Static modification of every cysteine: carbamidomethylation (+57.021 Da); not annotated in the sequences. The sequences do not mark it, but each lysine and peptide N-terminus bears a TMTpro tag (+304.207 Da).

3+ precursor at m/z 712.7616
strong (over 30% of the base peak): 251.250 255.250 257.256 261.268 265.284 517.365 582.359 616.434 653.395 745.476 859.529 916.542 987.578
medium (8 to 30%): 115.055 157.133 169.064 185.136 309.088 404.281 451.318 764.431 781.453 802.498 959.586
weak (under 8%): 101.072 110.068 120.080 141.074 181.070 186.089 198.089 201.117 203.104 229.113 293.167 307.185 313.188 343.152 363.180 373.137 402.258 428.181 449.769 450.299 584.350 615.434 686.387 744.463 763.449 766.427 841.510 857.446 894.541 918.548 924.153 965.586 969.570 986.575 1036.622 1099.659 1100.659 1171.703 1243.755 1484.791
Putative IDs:
  VIVEGGGALAALQAMK [99%]
Mods: only the fixed ones
Elemental formula: C83[13C]14H168N20[15N]4O26S
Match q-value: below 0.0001
Fragment ions: 101.07 [immonium Q], 186.09 [int(GGA)], 313.19 [int(ALQ)], 404.28 [b1], 451.32 [y1], 517.37 [b2], 582.36 [y2], 616.43 [b3], 653.40 [y3], 745.48 [b4], 763.45 [y4-H2O], 764.43 [y4-NH3], 781.45 [y4], 802.50 [b5], 841.51 [b6-H2O], 859.53 [b6], 894.54 [y5], 916.54 [b7], 959.59 [a8], 965.59 [y6], 969.57 [b8-H2O], 987.58 [b8], 1036.62 [y7], 1100.66 [b9], 1171.70 [b10]

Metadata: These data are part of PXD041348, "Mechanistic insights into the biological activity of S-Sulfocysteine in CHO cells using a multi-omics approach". The biological source of the sample is Cricetulus griseus. Cell pellets lysed in RIPA, reduced/alkylated, on-bead trypsin digestion (KingFisher), TMTpro 16plex labeling, mixed, high-pH reversed-phase fractionation; nanoLC on Aurora C18 column with timsTOF Pro in DDA-PASEF positive mode. The proteins were cleaved with trypsin. Measured on timsTOF Pro.